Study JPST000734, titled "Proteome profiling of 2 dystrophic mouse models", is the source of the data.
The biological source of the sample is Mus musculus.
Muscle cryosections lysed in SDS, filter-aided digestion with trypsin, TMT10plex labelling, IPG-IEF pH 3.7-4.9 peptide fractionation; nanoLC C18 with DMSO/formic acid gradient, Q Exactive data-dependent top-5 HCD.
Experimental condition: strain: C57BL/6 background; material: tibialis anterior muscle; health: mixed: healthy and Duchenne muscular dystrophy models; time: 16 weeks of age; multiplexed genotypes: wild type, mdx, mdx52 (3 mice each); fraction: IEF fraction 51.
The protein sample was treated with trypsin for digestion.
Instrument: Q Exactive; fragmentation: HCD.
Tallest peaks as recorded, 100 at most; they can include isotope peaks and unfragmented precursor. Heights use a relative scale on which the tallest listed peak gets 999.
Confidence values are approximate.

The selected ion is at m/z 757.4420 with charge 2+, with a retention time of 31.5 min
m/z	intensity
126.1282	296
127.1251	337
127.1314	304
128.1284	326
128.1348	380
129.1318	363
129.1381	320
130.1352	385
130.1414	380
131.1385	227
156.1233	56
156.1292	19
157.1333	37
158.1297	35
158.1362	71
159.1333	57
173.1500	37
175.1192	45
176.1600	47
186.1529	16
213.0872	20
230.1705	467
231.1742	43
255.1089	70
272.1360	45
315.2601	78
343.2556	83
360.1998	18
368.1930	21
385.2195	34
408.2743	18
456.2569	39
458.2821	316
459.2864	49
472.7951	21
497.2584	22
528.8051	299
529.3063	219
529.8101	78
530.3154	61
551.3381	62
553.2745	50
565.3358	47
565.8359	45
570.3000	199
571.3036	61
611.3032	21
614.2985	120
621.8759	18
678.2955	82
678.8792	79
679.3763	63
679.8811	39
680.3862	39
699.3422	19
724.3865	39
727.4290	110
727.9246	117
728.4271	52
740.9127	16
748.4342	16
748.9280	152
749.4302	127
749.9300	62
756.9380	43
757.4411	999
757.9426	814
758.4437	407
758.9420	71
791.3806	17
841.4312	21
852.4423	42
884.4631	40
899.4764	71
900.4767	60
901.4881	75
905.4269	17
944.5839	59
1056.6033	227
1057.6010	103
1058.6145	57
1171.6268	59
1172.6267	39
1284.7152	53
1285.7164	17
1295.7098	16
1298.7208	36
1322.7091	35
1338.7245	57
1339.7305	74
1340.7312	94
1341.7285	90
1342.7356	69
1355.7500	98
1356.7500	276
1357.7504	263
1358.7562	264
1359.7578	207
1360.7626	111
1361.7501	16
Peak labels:
757.4411  prec^2
757.9426  prec^2 isotope
230.1705  intact tag
758.4437  prec^2 2nd isotope
130.1352  reporter
128.1348  reporter
130.1414  reporter
129.1318  reporter
127.1251  reporter
128.1284  reporter
129.1381  reporter
458.2821  b2
127.1314  reporter
528.8051  y7^2
126.1282  reporter
1056.6033  y7
131.1385  reporter
529.3063  y7^2 isotope
570.3000  y5
748.9280  prec-17^2
749.4302  prec-17^2 isotope
1057.6010  y7 isotope
343.2556  b1
529.8101  y7^2 2nd isotope
315.2601  a1
758.9420  prec^2 3rd isotope
255.1089  y2-17
749.9300  prec-17^2 2nd isotope
530.3154  y7^2 3rd isotope
571.3036  y5 isotope
944.5839  b4
1171.6268  y8
553.2745  y5-17
459.2864  b2 isotope
565.3358  b6^2
272.1360  y2
565.8359  b6^2 isotope
175.1192  y1
231.1742  intact tag isotope
456.2569  y4
1172.6267  y8 isotope
385.2195  y3
368.1930  y3-17
472.7951  b4^2
699.3422  y6
621.8759  b7^2
748.4342  prec-18^2
Interpretation: (tmt)-LDK(tmt)ENAID(-h2o)R
Posterior probability: 45%
Other possibilities: (tmt)-LDK(tmt)ENALD(-h2o)R (prob. 45%)